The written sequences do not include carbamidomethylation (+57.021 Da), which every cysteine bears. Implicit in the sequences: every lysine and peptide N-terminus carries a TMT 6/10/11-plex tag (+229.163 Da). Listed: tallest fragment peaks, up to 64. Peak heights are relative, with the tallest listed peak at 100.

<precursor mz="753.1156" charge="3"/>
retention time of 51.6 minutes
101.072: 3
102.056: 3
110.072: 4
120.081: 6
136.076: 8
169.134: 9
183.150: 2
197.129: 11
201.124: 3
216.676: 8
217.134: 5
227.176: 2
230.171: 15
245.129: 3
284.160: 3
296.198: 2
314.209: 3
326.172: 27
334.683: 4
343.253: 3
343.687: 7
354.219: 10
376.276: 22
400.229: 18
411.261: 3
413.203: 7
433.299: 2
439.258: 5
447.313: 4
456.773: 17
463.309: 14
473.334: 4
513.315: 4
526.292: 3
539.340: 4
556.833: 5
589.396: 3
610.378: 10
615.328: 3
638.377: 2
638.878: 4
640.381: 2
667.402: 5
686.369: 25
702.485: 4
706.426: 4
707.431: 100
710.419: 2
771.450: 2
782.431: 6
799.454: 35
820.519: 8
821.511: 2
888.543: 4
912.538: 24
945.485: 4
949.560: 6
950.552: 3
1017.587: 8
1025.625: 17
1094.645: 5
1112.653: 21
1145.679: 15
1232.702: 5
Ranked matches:
1. SPNSAILLSPVEIPFSK (prob. 99%)
Monoisotopic mass: 2256.3135 Da
Mass error: +5.1 ppm
Explained intensity: 74%
Backbone bonds with an ion: 12 of 16
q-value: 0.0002
Residues whose order the peaks leave open: S1-S4, P10-V11
Labelled peaks: 376.276 [y1]; 463.309 [y2]; 610.378 [y3]; 707.431 [y4]; 354.219 [y4(2+)]; 820.519 [y5]; 949.560 [y6]; 1145.679 [y8]; 1232.702 [y9]; 615.328 [b4]; 686.369 [b5]; 799.454 [b6]; 912.538 [b7]; 1025.625 [b8]; 1112.653 [b9]; 782.431 [b6-NH3]; 1094.645 [b9-H2O]; 169.134 [PV-CO internal]; 197.129 [PV internal]; 201.124 [LS internal]; 217.134 [PF-CO internal]; 227.176 [IL internal]; 245.129 [PF internal]; 284.160 [SPV internal]; 296.198 [LLS-H2O internal]; 314.209 [LLS internal]; 326.172 [PVE internal]; 411.261 [LLSP internal]; 413.203 [SPVE internal]; 439.258 [PVEI internal]; 102.056 [Imm-E]; 120.081 [Imm-F]; 230.171 [cleaved tag]

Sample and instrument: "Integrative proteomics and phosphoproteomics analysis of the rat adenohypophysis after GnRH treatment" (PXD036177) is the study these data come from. Organism(s): Rattus norvegicus. Conditions of this sample: material: adenohypophysis; multiplexed conditions: negative control and GnRH (gonadorelin) treated. Proteins were digested with trypsin. Precursors were fragmented using HCD; instrument: Q Exactive HF.